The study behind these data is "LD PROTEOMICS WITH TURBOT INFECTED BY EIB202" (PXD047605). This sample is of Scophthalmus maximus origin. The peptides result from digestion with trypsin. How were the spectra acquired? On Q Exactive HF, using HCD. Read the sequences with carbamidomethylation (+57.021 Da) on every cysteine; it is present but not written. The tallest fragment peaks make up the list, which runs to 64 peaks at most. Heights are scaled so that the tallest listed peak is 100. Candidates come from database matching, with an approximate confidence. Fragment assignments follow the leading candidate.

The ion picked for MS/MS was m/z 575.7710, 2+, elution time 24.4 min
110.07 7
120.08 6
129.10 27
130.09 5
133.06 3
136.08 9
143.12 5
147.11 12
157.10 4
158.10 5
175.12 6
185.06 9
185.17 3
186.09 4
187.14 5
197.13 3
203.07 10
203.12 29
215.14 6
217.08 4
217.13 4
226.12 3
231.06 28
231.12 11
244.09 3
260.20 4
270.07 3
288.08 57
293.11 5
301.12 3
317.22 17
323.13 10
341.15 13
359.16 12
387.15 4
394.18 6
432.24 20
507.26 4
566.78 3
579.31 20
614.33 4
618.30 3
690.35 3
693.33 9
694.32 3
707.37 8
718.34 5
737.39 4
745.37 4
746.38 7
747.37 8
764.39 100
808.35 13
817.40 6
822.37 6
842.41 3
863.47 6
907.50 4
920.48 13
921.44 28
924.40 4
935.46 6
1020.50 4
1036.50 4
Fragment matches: y1 at 147.11, y2 at 260.20, y3 at 317.22, y4 at 432.24, y5 at 579.31, y6 at 707.37, y7 at 764.39, y8 at 863.47, y9 at 920.48, b2 at 231.06, b3 at 288.08, b4 at 387.15, y1-H2O at 129.10, y1-NH3 at 130.09, y6-NH3 at 690.35, y7-NH3 at 747.37, b3-H2O at 270.07, a2 at 203.07, a4 at 359.16, int. GV at 157.10, int. GQ at 186.09, imm. F at 120.08
ID: DDGVGQFN(deam)GLK
Match confidence: very high
Chemical formula: C49H75N13O19
Precursor mass error: -2.4 ppm
Explained intensity: 58%
Backbone bonds with an ion: 9 of 10
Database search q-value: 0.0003
Precursor neutral mass: 1149.527 Da